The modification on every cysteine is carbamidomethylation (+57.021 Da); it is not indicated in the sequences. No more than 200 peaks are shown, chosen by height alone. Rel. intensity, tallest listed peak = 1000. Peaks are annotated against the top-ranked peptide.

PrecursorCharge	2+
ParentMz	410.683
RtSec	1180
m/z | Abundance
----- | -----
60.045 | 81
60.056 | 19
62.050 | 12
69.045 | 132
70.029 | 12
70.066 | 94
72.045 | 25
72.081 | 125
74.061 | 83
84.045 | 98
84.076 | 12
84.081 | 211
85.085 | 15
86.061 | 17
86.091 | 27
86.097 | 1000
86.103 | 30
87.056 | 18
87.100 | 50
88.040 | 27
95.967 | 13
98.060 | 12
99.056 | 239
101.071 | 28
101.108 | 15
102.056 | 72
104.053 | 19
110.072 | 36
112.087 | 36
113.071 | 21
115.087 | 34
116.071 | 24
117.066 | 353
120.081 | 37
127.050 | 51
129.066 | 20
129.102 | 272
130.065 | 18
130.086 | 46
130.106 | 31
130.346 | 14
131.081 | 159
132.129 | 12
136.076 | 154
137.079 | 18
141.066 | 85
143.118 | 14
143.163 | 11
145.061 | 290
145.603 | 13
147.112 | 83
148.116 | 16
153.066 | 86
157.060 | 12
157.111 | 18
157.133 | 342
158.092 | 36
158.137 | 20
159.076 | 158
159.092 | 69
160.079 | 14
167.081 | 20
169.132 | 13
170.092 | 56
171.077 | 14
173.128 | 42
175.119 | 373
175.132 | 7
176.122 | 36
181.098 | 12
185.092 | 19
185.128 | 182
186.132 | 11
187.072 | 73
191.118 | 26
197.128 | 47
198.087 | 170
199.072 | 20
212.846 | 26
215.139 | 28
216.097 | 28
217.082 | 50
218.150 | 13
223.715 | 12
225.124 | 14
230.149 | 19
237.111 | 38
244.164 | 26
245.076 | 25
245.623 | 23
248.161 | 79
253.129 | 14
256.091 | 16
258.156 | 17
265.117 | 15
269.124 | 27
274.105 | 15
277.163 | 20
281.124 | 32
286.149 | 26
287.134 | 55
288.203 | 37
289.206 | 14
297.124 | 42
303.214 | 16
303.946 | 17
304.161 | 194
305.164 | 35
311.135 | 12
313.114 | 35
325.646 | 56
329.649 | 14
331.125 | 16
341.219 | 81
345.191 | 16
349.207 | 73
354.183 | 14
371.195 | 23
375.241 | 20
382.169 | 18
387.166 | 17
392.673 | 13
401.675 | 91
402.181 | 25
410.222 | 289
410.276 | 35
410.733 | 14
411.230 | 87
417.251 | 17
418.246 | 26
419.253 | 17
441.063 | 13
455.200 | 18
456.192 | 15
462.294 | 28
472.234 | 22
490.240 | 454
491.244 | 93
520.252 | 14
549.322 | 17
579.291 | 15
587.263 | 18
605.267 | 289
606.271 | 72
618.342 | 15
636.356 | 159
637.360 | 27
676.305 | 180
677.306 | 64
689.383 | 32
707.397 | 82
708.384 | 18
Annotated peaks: 175.12 [y(1) +R], 304.16 [y(2) +E], 490.24 [y(3) +W], 605.27 [y(4) +D], 676.31 [y(5) +A], 382.17 [y(6)^2+ +S], 145.06 [b(2) +GS], 216.10 [b(3) +A], 331.13 [b(4) +D], 158.09 [y(1)-NH3], 286.15 [y(2)-H2O], 287.13 [y(2)-NH3], 472.23 [y(3)-H2O], 587.26 [y(4)-H2O], 329.65 [y(5)-H2O^2+], 127.05 [b(2)-H2O], 198.09 [b(3)-H2O], 313.11 [b(4)-H2O], 117.07 [a(2)], 401.68 [p-H2O^2+], 256.09 [internal SAD-H2O], 274.11 [internal SAD], 60.05 [imm(S)], 84.05 [imm(E-H2O)], 88.04 [imm(D)], 102.06 [imm(E)], 112.09 [imm(R-NH3)], 159.09 [imm(W)], 176.12 [y(1) isotope], 305.16 [y(2) isotope], 491.24 [y(3) isotope], 606.27 [y(4) isotope], 677.31 [y(5) isotope]
Top hit: GSADWER
Confidence in the match: 99%
Chemical formula: C34H49N11O13
Bond coverage: 6 of 6
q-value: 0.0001
Organism: Mus musculus
Order not shown by the fragments: none
Likely also present: LASSLTTK (2+), giving 147.11 [y(1)], 185.13 [b(2)], 248.16 [y(2)], 349.21 [y(3)], 462.29 [y(4)], 549.32 [y(5)], 636.36 [y(6)], 707.40 [y(7)]

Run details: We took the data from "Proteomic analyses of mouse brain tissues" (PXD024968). Species sampled: Mus musculus. The study examines brain proteome changes in a creatine transporter (Slc6a8) knockout mouse model of creatine transporter deficiency and the effect of intranasal dodecyl creatine ester treatment. Label-free proteomics was done on cortex, hippocampus, cerebellum, brain stem and muscle from wild-type, vehicle-treated knockout and treated knockout mice (8 per group). This run set holds vehicle-treated knockout and wild-type mice. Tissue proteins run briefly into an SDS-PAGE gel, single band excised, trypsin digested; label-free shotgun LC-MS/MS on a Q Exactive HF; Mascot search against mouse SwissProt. enzyme=trypsin. The instrument in this experiment was Q Exactive HF; ions were fragmented by HCD.